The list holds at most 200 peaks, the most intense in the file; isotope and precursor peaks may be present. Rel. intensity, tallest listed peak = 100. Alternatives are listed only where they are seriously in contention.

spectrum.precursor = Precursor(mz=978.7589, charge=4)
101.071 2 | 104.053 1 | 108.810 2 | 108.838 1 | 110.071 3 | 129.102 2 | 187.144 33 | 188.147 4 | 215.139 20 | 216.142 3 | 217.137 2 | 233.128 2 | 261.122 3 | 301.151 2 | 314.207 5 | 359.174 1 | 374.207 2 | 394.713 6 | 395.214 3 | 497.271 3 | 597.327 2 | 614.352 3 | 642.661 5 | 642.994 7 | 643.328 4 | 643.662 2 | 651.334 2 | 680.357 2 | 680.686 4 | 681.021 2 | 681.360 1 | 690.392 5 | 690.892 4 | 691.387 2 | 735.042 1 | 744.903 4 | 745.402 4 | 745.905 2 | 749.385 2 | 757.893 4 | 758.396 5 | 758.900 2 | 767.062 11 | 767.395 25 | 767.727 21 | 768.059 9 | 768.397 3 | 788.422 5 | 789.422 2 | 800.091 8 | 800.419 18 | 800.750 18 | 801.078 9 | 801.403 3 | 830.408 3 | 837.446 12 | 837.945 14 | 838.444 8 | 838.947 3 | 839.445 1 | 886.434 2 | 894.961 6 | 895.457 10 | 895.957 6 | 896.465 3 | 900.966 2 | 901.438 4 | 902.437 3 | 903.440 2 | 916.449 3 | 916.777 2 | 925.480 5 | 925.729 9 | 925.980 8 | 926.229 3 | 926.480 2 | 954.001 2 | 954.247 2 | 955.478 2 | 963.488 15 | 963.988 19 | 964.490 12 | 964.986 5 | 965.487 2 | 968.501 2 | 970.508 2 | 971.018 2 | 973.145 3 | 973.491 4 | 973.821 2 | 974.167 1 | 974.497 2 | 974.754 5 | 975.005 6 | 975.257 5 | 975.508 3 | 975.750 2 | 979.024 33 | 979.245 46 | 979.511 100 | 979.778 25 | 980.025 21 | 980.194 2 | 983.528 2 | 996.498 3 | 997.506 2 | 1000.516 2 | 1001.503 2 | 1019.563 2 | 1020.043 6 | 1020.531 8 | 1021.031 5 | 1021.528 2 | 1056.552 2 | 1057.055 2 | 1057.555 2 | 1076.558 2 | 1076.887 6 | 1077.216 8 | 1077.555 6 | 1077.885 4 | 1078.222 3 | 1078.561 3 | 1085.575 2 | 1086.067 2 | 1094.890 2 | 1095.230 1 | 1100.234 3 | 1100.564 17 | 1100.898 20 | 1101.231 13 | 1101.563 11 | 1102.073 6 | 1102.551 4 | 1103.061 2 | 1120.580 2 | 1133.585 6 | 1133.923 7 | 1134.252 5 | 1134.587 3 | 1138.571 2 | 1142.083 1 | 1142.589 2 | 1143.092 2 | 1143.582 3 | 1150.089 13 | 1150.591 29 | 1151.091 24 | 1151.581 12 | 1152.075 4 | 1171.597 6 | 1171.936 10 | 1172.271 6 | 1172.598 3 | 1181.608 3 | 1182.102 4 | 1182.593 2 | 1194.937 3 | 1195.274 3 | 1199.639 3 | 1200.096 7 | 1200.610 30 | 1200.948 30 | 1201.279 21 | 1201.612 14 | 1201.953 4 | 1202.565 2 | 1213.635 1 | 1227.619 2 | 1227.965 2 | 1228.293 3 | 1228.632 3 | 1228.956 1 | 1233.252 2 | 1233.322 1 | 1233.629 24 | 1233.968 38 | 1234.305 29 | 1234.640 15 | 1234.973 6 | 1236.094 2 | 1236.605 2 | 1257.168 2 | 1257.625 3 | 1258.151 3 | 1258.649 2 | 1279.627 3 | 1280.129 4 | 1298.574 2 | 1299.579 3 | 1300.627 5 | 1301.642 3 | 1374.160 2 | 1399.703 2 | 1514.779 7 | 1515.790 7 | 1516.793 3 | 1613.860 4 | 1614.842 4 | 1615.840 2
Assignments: 788.422 y7, 394.713 y7 2+, 744.903 y13 2+, 837.446 y15 2+ +GQ, 894.961 y16 2+ +D, 963.488 y17 2+ +H, 642.661 y17 3+, 1020.043 y18 2+ +L, 680.357 y18 3+, 1150.089 y20 2+ +PY, 767.062 y20 3+, 1199.639 y21 2+ +V, 800.091 y21 3+, 1076.558 y29 3+, 1100.234 y30 3+ +A, 1233.322 y34 3+, 215.139 b2 +TI, 314.207 b3 +V, 614.352 b6 +SNV, 1514.779 b15, 757.893 b15 2+, 1613.860 b16 +V, 895.457 b25 3+, 886.434 y8-NH3, 800.419 y14-NH3 2+, 497.271 b5-H2O, 597.327 b6-NH3, 749.385 b15-NH3 2+, 187.144 a2, 301.151 internal VSN, 374.207 internal PYL, 101.071 imm Q, 104.053 imm M, 110.071 imm H, 188.147 a2 isotope, 216.142 b2 isotope, 395.214 y7 2+ isotope, 642.994 y17 3+ isotope, 643.328 y17 3+ 2nd isotope, 643.662 y17 3+ 3rd isotope, 680.686 y18 3+ isotope, 681.021 y18 3+ 2nd isotope, 681.360 y18 3+ 3rd isotope, 745.402 y13 2+ isotope, 745.905 y13 2+ 2nd isotope, 758.396 b15 2+ isotope, 758.900 b15 2+ 2nd isotope, 767.395 y20 3+ isotope, 767.727 y20 3+ 2nd isotope, 768.059 y20 3+ 3rd isotope, 789.422 y7 isotope, 837.945 y15 2+ isotope, 838.444 y15 2+ 2nd isotope, 838.947 y15 2+ 3rd isotope, 963.988 y17 2+ isotope, 964.490 y17 2+ 2nd isotope, 964.986 y17 2+ 3rd isotope, 1076.887 y29 3+ isotope, 1077.216 y29 3+ 2nd isotope, 1077.555 y29 3+ 3rd isotope, 1150.591 y20 2+ isotope, 1151.091 y20 2+ 2nd isotope, 1515.790 b15 isotope, 1516.793 b15 2nd isotope
First choice: TIVSNVAGTTRDAIDVPYLHDGQPYVLIDTAGMRPR
Confidence in the match: strong, 90%
Chemical formula: C171H275N49O54S; Calculated mass: 3911.0000 Da; Precursor mass error: +1.7 ppm; Matched intensity: 35%; Bonds covered: 13 of 35; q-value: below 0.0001; Measured neutral mass: 3911.006 Da; Order taken from the database: T1-I2, S4-V6, G8-D15, P17-Y18, G22-Q23, P24-Y25, V26-D29, T30-R36

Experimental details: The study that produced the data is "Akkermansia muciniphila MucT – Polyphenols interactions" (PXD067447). Species: Akkermansia muciniphila ATCC BAA-835. Recorded for this sample: strain: MucT (ATCC BAA-835); material: cells; medium: basal medium; treatment: vehicle control; time: 12 h. Proteolytic enzyme: trypsin. How were the spectra acquired? On Orbitrap Exploris 480, using HCD.